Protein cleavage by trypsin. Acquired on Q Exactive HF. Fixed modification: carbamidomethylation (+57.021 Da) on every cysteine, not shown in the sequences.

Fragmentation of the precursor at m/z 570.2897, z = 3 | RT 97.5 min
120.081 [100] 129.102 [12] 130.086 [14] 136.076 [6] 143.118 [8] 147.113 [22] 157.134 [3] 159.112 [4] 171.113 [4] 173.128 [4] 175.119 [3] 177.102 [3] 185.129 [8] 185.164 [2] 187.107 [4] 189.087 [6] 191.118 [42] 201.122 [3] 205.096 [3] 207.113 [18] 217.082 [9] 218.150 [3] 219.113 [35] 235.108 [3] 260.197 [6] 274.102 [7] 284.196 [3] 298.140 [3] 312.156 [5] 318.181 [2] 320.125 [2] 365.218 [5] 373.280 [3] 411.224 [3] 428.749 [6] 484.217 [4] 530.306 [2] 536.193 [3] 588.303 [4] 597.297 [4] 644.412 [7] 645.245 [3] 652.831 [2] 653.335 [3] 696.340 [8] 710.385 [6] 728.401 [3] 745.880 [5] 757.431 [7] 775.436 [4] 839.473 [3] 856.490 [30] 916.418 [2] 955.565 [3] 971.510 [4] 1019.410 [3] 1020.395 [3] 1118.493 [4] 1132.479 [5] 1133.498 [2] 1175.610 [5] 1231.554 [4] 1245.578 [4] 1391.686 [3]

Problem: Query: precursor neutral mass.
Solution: 1707.847 Da, found by subtracting 1.00728 from the m/z and multiplying the difference by 3.

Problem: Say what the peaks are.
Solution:
| m/z | ion |
|---|---|
| 147.113 | y1 |
| 260.197 | y2 |
| 373.280 | y3 |
| 644.412 | y5 |
| 856.490 | y7 |
| 428.749 | y7++ |
| 971.510 | y8 |
| 1175.610 | y10 |
| 588.303 | y10++ |
| 652.831 | y11++ |
| 1391.686 | y12 |
| 696.340 | y12++ |
| 745.880 | y13++ |
| 219.113 | b2 |
| 318.181 | b3 |
| 129.102 | y1-H2O |
| 130.086 | y1-NH3 |
| 839.473 | y7-NH3 |
| 191.118 | a2 |
| 143.118 | int(AV-CO) |
| 159.112 | int(VS-CO) |
| 171.113 | int(AV) |
| 177.102 | int(GF-CO) |
| 187.107 | int(VS) |
| 189.087 | int(SE-CO) |
| 205.096 | int(GF) |
| 217.082 | int(SE) |
| 274.102 | int(SEG) |
| 320.125 | int(GFD) |
| 484.217 | int(DPDR) |
| 597.297 | int(PDRDL) |
| 710.385 | int(PDRDLI) |
| 120.081 | Imm-F |
| 653.335 | y11++ 13C |

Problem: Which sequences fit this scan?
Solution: FAVSEGFDPDRDLIK (prob. 0.99)